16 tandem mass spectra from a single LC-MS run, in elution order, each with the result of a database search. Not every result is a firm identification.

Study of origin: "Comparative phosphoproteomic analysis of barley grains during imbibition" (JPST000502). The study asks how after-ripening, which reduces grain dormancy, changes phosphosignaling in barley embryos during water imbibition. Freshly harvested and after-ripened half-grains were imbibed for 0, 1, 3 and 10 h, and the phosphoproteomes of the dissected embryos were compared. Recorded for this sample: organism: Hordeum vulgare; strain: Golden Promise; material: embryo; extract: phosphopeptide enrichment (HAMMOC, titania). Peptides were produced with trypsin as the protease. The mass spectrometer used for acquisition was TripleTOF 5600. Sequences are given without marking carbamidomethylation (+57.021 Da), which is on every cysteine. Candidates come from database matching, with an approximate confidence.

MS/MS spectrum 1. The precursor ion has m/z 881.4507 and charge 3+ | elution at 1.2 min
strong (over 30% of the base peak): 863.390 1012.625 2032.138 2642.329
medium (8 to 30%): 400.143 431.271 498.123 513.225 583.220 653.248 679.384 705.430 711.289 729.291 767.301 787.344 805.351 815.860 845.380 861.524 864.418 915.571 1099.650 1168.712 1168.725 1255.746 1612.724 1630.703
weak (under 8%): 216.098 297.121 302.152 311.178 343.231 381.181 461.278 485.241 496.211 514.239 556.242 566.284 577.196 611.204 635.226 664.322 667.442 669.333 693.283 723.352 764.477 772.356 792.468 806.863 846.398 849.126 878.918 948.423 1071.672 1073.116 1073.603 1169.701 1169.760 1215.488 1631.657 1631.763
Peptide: SQS[+79.9663]DIPFGFSQLSPPLPPPAPVKR - 0.65; alternatively S[+79.9663]QSDIPFGFSQLSPPLPPPAPVKR - 0.25
Localization is not certain.
Interpreted peaks for the leading candidate: [(216.10, "b2"), (302.15, "PFG internal"), (400.14, "b4-H3PO4"), (431.27, "y8 2+"), (498.12, "b4"), (513.23, "b5-H3PO4"), (611.20, "b5"), (764.48, "y7"), (792.47, "y15 2+"), (861.52, "y8"), (1071.67, "y10"), (1073.12, "y20 2+"), (1168.73, "y11"), (1255.75, "y12"), (2032.14, "y19"), (2642.33, "parent")]

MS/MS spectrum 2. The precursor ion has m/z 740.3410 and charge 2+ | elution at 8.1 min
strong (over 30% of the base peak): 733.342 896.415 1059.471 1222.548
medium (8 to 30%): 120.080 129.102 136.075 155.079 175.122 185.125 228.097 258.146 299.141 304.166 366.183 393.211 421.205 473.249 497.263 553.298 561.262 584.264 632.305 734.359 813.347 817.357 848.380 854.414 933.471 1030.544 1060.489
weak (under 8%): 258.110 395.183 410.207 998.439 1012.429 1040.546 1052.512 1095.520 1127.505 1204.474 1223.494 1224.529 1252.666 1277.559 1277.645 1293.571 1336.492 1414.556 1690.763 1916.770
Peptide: SGIYYYTAEQER - 0.99
Modified residues: none; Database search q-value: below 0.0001; Residues whose order the peaks leave open: S1-I3, E9-Q10
Interpreted peaks: [(136.08, "imm Y"), (175.12, "y1"), (258.11, "EQ internal"), (258.15, "b3"), (304.17, "y2"), (393.21, "a4"), (421.21, "b4"), (561.26, "y4"), (584.26, "b5"), (632.31, "y5"), (733.34, "y6"), (848.38, "b7"), (896.42, "y7"), (1059.47, "y8"), (1222.55, "y9")]

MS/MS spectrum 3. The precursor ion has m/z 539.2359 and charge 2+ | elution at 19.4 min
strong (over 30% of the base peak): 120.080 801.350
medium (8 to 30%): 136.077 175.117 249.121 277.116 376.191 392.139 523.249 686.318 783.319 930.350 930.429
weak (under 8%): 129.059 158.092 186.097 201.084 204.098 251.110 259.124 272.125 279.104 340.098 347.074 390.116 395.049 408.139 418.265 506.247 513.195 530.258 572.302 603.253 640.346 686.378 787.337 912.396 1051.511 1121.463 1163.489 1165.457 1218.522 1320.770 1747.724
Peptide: FEDYFSNR - 0.98
Modified residues: none; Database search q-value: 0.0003; Residues whose order the peaks leave open: F1-E2, Y4-F5, S6-N7
Interpreted peaks: [(120.08, "imm F"), (136.08, "imm Y"), (158.09, "y1-NH3"), (175.12, "y1"), (249.12, "a2"), (277.12, "b2"), (376.19, "y3"), (392.14, "b3"), (408.14, "EDY internal"), (513.20, "DYFS internal"), (686.32, "y5"), (801.35, "y6")]

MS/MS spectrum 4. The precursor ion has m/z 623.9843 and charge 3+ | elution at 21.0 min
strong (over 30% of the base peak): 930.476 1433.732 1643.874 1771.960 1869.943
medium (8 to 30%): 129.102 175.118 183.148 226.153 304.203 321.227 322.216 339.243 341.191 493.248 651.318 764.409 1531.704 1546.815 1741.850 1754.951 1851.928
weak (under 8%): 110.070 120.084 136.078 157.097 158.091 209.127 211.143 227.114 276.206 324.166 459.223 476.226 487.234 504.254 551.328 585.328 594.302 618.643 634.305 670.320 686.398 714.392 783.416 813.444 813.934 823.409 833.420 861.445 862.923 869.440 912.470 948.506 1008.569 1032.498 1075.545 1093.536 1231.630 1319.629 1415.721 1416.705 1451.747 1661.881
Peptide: KPLPSRYPS[+79.9663]LGTGGGFR - 0.98
Modified residues: phosphorylation on S9; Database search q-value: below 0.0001; Residues whose order the peaks leave open: P4-S9, G13-F16
Interpreted peaks: [(120.08, "imm F"), (136.08, "imm Y"), (158.09, "y1-NH3"), (175.12, "y1"), (183.15, "PL-CO internal"), (209.13, "b2-NH3"), (211.14, "PL internal"), (226.15, "b2"), (321.23, "b3-H2O"), (322.22, "b3-NH3"), (339.24, "b3"), (341.19, "PSR internal"), (476.23, "y5-NH3"), (493.25, "y5"), (504.25, "PSRY internal"), (551.33, "PLPSR internal"), (594.30, "y6"), (634.31, "y7-NH3"), (651.32, "y7"), (714.39, "PLPSRY internal"), (764.41, "y8"), (833.42, "y9-H3PO4"), (862.92, "y16-NH3 2+"), (930.48, "y10-H3PO4"), (1008.57, "b9-H3PO4"), (1093.54, "y11-H3PO4"), (1416.71, "b13-H2O"), (1433.73, "y14-H3PO4"), (1531.70, "y14"), (1546.82, "y15-H3PO4"), (1643.87, "y16-H3PO4"), (1741.85, "y16"), (1869.94, "parent")]

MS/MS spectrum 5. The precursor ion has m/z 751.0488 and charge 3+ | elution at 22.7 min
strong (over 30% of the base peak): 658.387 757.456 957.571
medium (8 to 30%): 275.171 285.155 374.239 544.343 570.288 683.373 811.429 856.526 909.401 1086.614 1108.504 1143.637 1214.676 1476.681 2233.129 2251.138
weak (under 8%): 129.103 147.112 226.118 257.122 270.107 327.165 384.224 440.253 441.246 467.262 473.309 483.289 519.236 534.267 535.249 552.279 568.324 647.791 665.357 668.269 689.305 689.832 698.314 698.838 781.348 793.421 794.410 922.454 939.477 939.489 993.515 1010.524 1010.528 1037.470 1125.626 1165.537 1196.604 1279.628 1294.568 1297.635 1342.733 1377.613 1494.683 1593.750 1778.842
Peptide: DKTGS[+79.9663]VLQQAGETVVNAVVGAK - 0.60; alternatively DKT[+79.9663]GSVLQQAGETVVNAVVGAK - 0.40
Localization is not certain.
Interpreted peaks for the leading candidate: [(129.10, "y1-H2O"), (147.11, "y1"), (226.12, "b2-H2O"), (257.12, "QQ internal"), (275.17, "y3"), (285.16, "VNA internal"), (327.17, "b3-H2O"), (374.24, "y4"), (384.22, "VVNA internal"), (441.25, "LQQA internal"), (473.31, "y5"), (519.24, "b9 2+"), (544.34, "y6"), (570.29, "b6-H3PO4"), (647.79, "b12 2+"), (658.39, "y7"), (668.27, "b6"), (683.37, "b7-H3PO4"), (689.31, "b13-H2O 2+"), (698.31, "b13 2+"), (757.46, "y8"), (781.35, "b7"), (811.43, "b8-H3PO4"), (856.53, "y9"), (909.40, "b8"), (939.49, "b9-H3PO4"), (957.57, "y10"), (1010.53, "b10-H3PO4"), (1037.47, "b9"), (1086.61, "y11"), (1108.50, "b10"), (1125.63, "y12-H2O"), (1143.64, "y12"), (1214.68, "y13"), (1294.57, "b12"), (1297.64, "b13-H3PO4"), (1342.73, "y14"), (1377.61, "b13-H2O"), (1476.68, "b14-H2O"), (1494.68, "b14"), (1593.75, "b15"), (1778.84, "b17"), (2251.14, "parent")]

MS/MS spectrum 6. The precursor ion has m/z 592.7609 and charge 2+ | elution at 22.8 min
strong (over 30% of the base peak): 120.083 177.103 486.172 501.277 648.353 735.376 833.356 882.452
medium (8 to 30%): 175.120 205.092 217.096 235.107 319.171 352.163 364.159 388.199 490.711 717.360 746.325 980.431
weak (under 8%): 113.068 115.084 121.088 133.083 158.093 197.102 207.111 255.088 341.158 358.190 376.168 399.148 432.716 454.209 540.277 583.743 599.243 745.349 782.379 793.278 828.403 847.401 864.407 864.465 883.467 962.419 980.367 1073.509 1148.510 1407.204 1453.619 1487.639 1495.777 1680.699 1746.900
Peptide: GFFSFLS[+79.9663]SGR - 0.95
Modified residues: phosphorylation on S7; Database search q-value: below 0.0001; Residues whose order the peaks leave open: G1-F2, S8-G9
Interpreted peaks: [(120.08, "imm F"), (121.09, "imm F isotope"), (158.09, "y1-NH3"), (175.12, "y1"), (177.10, "a2"), (207.11, "FS-CO internal"), (217.10, "FS-H2O internal"), (235.11, "FS internal"), (319.17, "y3"), (352.16, "b3"), (388.20, "y4-H3PO4"), (486.17, "y4"), (490.71, "y8 2+"), (501.28, "y5-H3PO4"), (599.24, "y5"), (648.35, "y6-H3PO4"), (735.38, "y7-H3PO4"), (746.33, "y6"), (833.36, "y7"), (882.45, "y8-H3PO4"), (962.42, "y8-H2O"), (980.43, "y8")]

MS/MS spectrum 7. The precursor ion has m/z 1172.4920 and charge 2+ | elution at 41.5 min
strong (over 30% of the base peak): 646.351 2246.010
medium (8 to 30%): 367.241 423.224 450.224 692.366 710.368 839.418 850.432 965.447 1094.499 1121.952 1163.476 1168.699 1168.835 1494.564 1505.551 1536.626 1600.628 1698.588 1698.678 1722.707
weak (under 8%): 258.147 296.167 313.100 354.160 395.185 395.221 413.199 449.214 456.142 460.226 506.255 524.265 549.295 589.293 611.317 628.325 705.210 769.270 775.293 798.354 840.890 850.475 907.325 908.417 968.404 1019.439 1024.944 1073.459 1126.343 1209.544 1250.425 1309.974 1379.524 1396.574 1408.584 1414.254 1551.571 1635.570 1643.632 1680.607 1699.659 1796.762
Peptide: TPPVESVES[+79.9663]EDEDGFPVSESK - 0.99
Modified residues: phosphorylation on S9; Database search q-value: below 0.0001; Residues whose order the peaks leave open: P3-E5, S6-V7, S9-E10, S18-K21
Interpreted peaks: [(423.22, "PPVE internal"), (450.22, "y4"), (506.26, "b5-H2O"), (524.27, "b5"), (549.30, "y5"), (628.33, "y6-H2O"), (646.35, "y6"), (692.37, "b7-H2O"), (710.37, "b7"), (839.42, "b8"), (850.43, "y8"), (965.45, "y9"), (1073.46, "y19 2+"), (1094.50, "y10"), (1121.95, "y20 2+"), (1163.48, "parent-H2O 2+"), (1209.54, "y11"), (1379.52, "b12"), (1396.57, "b13-H3PO4"), (1494.56, "b13"), (1505.55, "y13"), (1536.63, "y14-H3PO4"), (1551.57, "b14"), (1680.61, "b15-H2O"), (1722.71, "y16-H3PO4"), (1796.76, "b17-H3PO4")]

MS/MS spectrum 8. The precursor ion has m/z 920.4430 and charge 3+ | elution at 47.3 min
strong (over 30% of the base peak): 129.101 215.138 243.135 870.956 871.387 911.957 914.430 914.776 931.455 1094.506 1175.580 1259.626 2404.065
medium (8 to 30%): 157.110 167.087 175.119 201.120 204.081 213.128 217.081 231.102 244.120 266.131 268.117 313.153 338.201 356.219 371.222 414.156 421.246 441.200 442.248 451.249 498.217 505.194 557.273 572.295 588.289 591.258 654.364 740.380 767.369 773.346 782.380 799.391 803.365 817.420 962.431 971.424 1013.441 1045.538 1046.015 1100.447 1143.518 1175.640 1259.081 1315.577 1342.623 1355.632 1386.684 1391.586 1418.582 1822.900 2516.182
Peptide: EIITDPST[+79.9663]PKPNPNPFNYEHQIK - 0.65; alternatively EIITDPS[+79.9663]TPKPNPNPFNYEHQIK - 0.25
Localization is not certain.
Interpreted peaks for the leading candidate: [(129.10, "y1-H2O"), (215.14, "a2"), (217.08, "TD internal"), (243.14, "b2"), (338.20, "b3-H2O"), (356.22, "b3"), (371.22, "y3-NH3"), (572.30, "b5"), (588.29, "y9 2+"), (654.36, "y5"), (799.39, "y13 2+"), (817.42, "y6"), (911.96, "y15 2+"), (914.43, "parent-H2O 3+"), (914.78, "parent-NH3 3+"), (931.46, "y7"), (1045.54, "y18-H3PO4 2+"), (1094.51, "y18 2+"), (1143.52, "y19-NH3 2+"), (1175.58, "y9"), (1259.08, "y21 2+"), (1355.63, "b12-H2O"), (1386.68, "y11"), (1822.90, "y15"), (2404.07, "y20")]

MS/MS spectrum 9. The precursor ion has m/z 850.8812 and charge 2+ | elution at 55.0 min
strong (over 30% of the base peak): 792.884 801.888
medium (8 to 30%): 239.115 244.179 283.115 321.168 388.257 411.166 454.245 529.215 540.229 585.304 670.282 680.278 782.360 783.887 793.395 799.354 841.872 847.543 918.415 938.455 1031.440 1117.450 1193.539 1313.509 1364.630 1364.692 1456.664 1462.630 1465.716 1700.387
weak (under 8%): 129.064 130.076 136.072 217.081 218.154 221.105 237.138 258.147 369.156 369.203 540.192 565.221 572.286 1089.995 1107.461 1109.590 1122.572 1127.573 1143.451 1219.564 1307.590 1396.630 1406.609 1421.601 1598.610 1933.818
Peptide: HTGDATSFT[+79.9663]ISDLGAK - 0.55; alternatively HTGDATSFTIS[+79.9663]DLGAK - 0.35
Localization is not certain.
Interpreted peaks for the leading candidate: [(218.15, "y2"), (221.11, "b2-H2O"), (239.12, "b2"), (258.15, "y3-NH3"), (388.26, "y4"), (411.17, "b4"), (670.28, "b7"), (782.36, "y15 2+"), (801.89, "parent-H3PO4 2+"), (841.87, "parent-H2O 2+"), (1219.56, "y11"), (1313.51, "b12"), (1364.69, "y14-H3PO4"), (1456.66, "b15-H3PO4"), (1465.72, "y15-H3PO4")]

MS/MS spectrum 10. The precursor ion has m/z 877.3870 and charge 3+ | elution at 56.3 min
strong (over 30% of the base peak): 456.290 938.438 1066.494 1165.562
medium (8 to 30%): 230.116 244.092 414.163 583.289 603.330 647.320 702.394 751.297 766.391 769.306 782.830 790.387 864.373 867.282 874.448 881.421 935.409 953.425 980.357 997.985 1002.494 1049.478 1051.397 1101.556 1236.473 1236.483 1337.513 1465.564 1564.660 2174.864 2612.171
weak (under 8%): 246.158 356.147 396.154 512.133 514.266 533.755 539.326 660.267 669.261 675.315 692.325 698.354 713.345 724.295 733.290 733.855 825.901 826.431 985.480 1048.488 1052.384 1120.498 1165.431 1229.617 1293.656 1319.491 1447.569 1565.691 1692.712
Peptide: AGDST[+79.9663]PEELANATQVQGDYM[+15.9949]PIAR - 0.60; alternatively AGDS[+79.9663]TPEELANATQVQGDYM[+15.9949]PIAR - 0.40
Localization is not certain.
Interpreted peaks for the leading candidate: [(230.12, "TQ internal"), (244.09, "b3"), (246.16, "y2"), (356.15, "PEE internal"), (414.16, "b5-H3PO4"), (456.29, "y4"), (512.13, "b5"), (533.76, "y9 2+"), (583.29, "y10 2+"), (603.33, "y5"), (647.32, "y11 2+"), (702.39, "y6-CH4SO"), (766.39, "y6"), (769.31, "b8-H3PO4"), (790.39, "y14 2+"), (825.90, "y15 2+"), (867.28, "b8"), (881.42, "y7"), (938.44, "y8"), (953.43, "b10-H3PO4"), (980.36, "b9"), (1002.49, "y18-H2O 2+"), (1048.49, "y9-H2O"), (1049.48, "y9-NH3"), (1051.40, "b10"), (1066.49, "y9"), (1165.43, "b11"), (1165.56, "y10"), (1236.48, "b12"), (1319.49, "b13-H2O"), (1337.51, "b13"), (1447.57, "b14-H2O"), (1465.56, "b14"), (1564.66, "b15"), (1692.71, "b16"), (2174.86, "b20")]

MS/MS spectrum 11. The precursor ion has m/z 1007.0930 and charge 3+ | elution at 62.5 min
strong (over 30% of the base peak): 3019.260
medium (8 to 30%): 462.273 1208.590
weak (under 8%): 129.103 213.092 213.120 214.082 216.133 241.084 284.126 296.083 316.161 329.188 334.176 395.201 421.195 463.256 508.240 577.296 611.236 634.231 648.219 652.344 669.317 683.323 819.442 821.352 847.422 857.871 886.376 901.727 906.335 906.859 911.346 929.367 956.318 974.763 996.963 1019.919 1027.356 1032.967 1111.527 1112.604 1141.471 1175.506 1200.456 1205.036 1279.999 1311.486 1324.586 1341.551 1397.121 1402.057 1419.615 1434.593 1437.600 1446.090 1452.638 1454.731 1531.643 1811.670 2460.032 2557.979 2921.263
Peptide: KAES[+79.9663]DSEEAPDAEKEDPEYELDPFAK - 0.80; alternatively KAESDS[+79.9663]EEAPDAEKEDPEYELDPFAK - 0.05
Localization is not certain.
Interpreted peaks for the leading candidate: [(129.10, "y1-H2O"), (284.13, "APD internal"), (329.19, "b3"), (462.27, "y4"), (577.30, "y5"), (906.34, "b16 2+"), (929.37, "b9-H3PO4"), (956.32, "b8"), (996.96, "y17 2+"), (1027.36, "b9"), (1111.53, "y9"), (1141.47, "b11-H3PO4"), (1205.04, "y21 2+"), (1208.59, "y10"), (1341.55, "b13-H3PO4"), (1397.12, "y25-H3PO4 2+"), (1402.06, "y24-NH3 2+"), (1437.60, "y25-NH3 2+"), (1446.09, "y25 2+"), (1452.64, "y12"), (1811.67, "b16"), (2460.03, "b22-H3PO4"), (2557.98, "b22"), (3019.26, "parent")]

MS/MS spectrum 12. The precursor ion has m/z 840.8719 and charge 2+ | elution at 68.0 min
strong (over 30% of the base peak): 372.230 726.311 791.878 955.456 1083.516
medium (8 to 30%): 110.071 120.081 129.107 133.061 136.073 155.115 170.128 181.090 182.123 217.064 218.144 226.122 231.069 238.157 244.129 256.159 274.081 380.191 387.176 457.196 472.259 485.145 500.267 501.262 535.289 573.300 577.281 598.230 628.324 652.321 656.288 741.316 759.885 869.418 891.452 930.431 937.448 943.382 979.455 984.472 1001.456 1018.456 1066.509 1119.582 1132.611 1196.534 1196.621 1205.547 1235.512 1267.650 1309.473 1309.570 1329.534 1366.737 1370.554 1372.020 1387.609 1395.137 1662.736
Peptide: M[+15.9949]S[+79.9663]GLLQSFTM[+15.9949]TPQK - 0.90
Modified residues: oxidation on M1, phosphorylation on S2 and oxidation on M10; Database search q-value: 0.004; Residues whose order the peaks leave open: M1-L4, S7-T11, P12-K14
Interpreted peaks: [(120.08, "imm F"), (217.06, "b2-H3PO4"), (274.08, "b3-H3PO4"), (372.23, "y3"), (387.18, "b4-H3PO4"), (485.15, "b4"), (598.23, "b5"), (791.88, "parent-H3PO4 2+"), (891.45, "y8-CH4SO"), (937.45, "y8-H2O"), (955.46, "y8"), (1083.52, "y9")]

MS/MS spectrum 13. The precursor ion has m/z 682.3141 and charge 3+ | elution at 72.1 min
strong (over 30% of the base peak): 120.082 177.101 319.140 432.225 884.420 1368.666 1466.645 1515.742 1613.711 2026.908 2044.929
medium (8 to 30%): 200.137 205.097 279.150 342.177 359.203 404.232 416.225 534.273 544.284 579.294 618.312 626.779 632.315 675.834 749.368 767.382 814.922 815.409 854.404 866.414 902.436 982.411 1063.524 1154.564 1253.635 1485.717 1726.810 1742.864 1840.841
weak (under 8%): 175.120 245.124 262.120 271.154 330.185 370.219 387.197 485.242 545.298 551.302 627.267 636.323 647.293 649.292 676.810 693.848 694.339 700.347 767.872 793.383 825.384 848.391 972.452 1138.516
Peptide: GFNLFDVNRPSSS[+79.9663]GAGPSR - 0.55; alternatively GFNLFDVNRPSS[+79.9663]SGAGPSR - 0.35; alternatively GFNLFDVNRPS[+79.9663]SSGAGPSR - 0.05
Localization is not certain.
Interpreted peaks for the leading candidate: [(120.08, "imm F"), (175.12, "y1"), (177.10, "a2"), (205.10, "b2"), (245.12, "y2-NH3"), (262.12, "FN internal"), (271.15, "NR internal"), (319.14, "b3"), (342.18, "y3-NH3"), (359.20, "y3"), (370.22, "VNR internal"), (404.23, "a4"), (416.23, "y4"), (432.23, "b4"), (544.28, "y6"), (551.30, "a5"), (579.29, "b5"), (626.78, "y12 2+"), (700.35, "y8-H3PO4"), (793.38, "b7"), (814.92, "y16-H3PO4 2+"), (884.42, "y10-H3PO4"), (982.41, "y10"), (1063.52, "b9"), (1138.52, "y11"), (1154.56, "y12-H3PO4"), (1253.64, "y13-H3PO4"), (1368.67, "y14-H3PO4"), (1466.65, "y14"), (1515.74, "y15-H3PO4"), (1613.71, "y15"), (1726.81, "y16"), (1742.86, "y17-H3PO4"), (1840.84, "y17"), (2044.93, "parent")]

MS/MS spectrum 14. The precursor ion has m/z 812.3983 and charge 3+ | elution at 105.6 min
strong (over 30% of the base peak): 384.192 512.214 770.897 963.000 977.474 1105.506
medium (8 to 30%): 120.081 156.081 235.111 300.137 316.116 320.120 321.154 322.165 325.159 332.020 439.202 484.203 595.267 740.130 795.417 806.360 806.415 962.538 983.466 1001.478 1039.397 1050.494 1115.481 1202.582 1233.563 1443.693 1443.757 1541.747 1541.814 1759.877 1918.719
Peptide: GGSFYPGGTAPPLQQGGWWGTSVK - 0.90
Modified residues: none; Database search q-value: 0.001; Residues whose order the peaks leave open: G1-Y5, P6-T9, P11-L13, G16-K24
Interpreted peaks: [(120.08, "imm F"), (512.21, "b5"), (770.90, "y14 2+"), (806.42, "y15 2+"), (977.47, "y9"), (1202.58, "b13")]

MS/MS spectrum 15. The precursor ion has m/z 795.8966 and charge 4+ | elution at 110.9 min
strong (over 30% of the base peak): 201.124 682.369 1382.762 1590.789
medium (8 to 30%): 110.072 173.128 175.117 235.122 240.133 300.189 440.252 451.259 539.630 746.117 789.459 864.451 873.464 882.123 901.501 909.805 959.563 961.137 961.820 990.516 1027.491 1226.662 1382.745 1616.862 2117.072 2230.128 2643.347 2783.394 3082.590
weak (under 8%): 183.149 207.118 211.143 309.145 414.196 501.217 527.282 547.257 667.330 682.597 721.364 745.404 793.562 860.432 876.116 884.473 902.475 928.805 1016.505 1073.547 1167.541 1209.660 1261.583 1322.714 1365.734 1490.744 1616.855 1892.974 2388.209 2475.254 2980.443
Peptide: SLVGT[+79.9663]PASSALHSFEPHPIVGDAWEALRR - 0.95
Modified residues: phosphorylation on T5; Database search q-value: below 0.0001; Residues whose order the peaks leave open: S1-L2, G4-T5, P6-A7, S9-A10, P16-H17, P18-V20, G21-D22, A23-R28
Interpreted peaks: [(110.07, "imm H"), (173.13, "a2"), (175.12, "y1"), (183.15, "PI-CO internal"), (201.12, "b2"), (211.14, "PI internal"), (300.19, "b3"), (414.20, "PASSA internal"), (440.25, "b5-H3PO4"), (451.26, "y7 2+"), (527.28, "PASSAL internal"), (539.63, "y14 3+"), (864.45, "y15-H2O 2+"), (873.46, "y15 2+"), (884.47, "y7-NH3"), (901.50, "y7"), (961.14, "y26 3+"), (990.52, "y17 2+"), (1073.55, "y9"), (1365.73, "y12-NH3"), (1382.76, "y12"), (1490.74, "y27 2+"), (1590.79, "parent 2+"), (1616.86, "y14"), (1892.97, "y16"), (2117.07, "y18"), (2230.13, "y19"), (2388.21, "y21"), (2475.25, "y22"), (2643.35, "y24"), (2783.39, "y26-H3PO4"), (2980.44, "y27")]

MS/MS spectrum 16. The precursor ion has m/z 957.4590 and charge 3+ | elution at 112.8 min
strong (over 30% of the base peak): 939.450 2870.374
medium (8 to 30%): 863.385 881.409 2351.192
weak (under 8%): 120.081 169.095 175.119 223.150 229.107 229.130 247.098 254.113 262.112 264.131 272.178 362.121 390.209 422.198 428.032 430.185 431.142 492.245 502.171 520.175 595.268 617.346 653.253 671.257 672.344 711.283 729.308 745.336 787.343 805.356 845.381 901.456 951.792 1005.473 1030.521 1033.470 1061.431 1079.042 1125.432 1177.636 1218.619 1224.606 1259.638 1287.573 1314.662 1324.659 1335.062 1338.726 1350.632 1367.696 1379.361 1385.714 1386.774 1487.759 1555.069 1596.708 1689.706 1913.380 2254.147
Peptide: APS[+79.9663]PSPPPPASGAQYAHQFLNTALSQR - 0.75; alternatively APSPS[+79.9663]PPPPASGAQYAHQFLNTALSQR - 0.15
Localization is not certain.
Interpreted peaks for the leading candidate: [(120.08, "imm F"), (169.10, "b2"), (175.12, "y1"), (390.21, "y3"), (422.20, "b5-H3PO4"), (502.17, "b5-H2O"), (520.18, "b5"), (951.79, "parent-NH3 3+"), (1030.52, "y19 2+"), (1079.04, "y20 2+"), (1177.64, "y10"), (1224.61, "b14-H3PO4"), (1259.64, "y24-NH3 2+"), (1367.70, "y12-H2O"), (1385.71, "y12"), (2254.15, "y21"), (2351.19, "y22"), (2870.37, "parent")]